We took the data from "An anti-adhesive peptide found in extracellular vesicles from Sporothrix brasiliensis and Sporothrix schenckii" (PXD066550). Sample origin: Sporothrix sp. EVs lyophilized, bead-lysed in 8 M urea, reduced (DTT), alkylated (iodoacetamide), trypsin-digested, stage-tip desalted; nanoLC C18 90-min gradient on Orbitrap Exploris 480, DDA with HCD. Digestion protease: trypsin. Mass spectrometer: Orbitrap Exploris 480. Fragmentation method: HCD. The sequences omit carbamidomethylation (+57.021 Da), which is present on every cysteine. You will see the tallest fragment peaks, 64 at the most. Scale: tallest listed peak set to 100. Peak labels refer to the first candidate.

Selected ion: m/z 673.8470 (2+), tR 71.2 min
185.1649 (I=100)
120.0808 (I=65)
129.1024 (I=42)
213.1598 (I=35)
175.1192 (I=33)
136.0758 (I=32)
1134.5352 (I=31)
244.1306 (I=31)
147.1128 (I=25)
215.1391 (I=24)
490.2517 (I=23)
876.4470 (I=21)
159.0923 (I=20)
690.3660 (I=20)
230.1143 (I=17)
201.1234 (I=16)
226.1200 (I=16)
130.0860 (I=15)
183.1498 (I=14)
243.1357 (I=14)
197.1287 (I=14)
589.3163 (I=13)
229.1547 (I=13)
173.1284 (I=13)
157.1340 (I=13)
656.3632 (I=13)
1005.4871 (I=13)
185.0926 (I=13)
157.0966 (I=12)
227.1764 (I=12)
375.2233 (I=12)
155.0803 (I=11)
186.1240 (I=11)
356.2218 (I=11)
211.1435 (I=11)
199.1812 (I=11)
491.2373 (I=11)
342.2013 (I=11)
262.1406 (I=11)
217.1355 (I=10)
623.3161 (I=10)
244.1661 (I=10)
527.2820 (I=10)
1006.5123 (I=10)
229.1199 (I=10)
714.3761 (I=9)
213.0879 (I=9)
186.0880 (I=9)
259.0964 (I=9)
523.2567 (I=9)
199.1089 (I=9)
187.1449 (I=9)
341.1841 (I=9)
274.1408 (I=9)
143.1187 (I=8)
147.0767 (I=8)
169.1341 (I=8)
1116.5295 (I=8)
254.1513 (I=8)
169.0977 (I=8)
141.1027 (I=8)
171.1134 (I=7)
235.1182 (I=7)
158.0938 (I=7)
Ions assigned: y1 +K = 147.1128, y2 +D = 262.1406, y3 +I = 375.2233, y5 +AE(+14.02) = 589.3163, y6 +T = 690.3660, y7 +W = 876.4470, y8 +E = 1005.4871, y9 +E = 1134.5352, b2 +VI = 213.1598, b3 +E = 342.2013, y1-H2O = 129.1024, y1-NH3 = 130.0860, y2-H2O = 244.1306, y9-H2O = 1116.5295, a2 = 185.1649, imm. W = 159.0923
Assignment: VIEEWTAE(+14.02)IDK
How sure: good, 85%
Modified residues: methylation on E8; Precursor mass error: +2.2 ppm; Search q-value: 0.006; Residues the ladder does not order: V1-I2, A7-E8